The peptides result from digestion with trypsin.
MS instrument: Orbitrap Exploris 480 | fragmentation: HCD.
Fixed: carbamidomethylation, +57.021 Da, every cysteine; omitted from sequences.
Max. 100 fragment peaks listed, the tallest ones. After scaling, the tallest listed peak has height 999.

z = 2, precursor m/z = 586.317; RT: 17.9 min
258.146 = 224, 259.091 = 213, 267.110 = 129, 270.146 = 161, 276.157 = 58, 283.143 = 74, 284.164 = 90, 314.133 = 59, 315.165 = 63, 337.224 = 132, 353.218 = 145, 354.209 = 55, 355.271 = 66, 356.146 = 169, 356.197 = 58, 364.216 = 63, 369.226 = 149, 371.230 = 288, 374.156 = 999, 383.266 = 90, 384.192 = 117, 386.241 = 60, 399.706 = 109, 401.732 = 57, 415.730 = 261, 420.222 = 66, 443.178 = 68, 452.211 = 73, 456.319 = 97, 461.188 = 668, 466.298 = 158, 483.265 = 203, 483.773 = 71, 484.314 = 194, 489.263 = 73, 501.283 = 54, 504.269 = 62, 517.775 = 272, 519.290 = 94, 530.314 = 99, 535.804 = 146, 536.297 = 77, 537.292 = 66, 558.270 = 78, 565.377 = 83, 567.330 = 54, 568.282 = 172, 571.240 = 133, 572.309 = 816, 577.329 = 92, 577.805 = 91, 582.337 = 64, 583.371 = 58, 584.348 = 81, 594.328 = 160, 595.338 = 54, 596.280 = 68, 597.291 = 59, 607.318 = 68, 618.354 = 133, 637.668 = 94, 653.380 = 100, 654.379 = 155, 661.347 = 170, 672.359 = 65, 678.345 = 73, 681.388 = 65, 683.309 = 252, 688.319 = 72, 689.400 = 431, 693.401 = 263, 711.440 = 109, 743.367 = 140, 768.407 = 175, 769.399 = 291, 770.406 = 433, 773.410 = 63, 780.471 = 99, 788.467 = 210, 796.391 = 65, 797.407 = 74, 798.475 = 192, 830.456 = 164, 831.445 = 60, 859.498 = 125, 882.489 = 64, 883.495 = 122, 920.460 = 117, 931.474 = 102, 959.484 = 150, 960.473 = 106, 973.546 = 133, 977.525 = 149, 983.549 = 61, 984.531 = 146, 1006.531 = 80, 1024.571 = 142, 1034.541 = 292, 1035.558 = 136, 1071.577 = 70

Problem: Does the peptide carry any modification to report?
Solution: No reportable modification.

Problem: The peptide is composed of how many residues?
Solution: 10 residues long.

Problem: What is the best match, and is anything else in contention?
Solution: EKLIVQSPEE
Certainty: strong
Next best: none close

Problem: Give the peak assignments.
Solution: 258.146 [b2]; 259.091 [y2-H2O]; 314.133 [SPE internal]; 315.165 [VQS internal]; 353.218 [b3-H2O]; 355.271 [KLI internal]; 356.146 [y3-H2O]; 371.230 [b3]; 374.156 [y3]; 443.178 [y4-H2O]; 456.319 [a4]; 461.188 [y4]; 466.298 [b4-H2O]; 484.314 [b4]; 504.269 [b9-NH3(2+)]; 565.377 [b5-H2O]; 571.240 [y5-H2O]; 577.805 [parent-NH3(2+)]; 688.319 [y6]; 711.440 [b6]; 780.471 [b7-H2O]; 798.475 [b7]; 1024.571 [b9]
Probably co-isolated: TPNAVAVVSGTR, charge 2, m/z 586.33; its peaks: 420.222 [y4]; 519.290 [y5]; 618.354 [y6]; 689.400 [y7]; 788.467 [y8]; 859.498 [y9]; 973.546 [y10]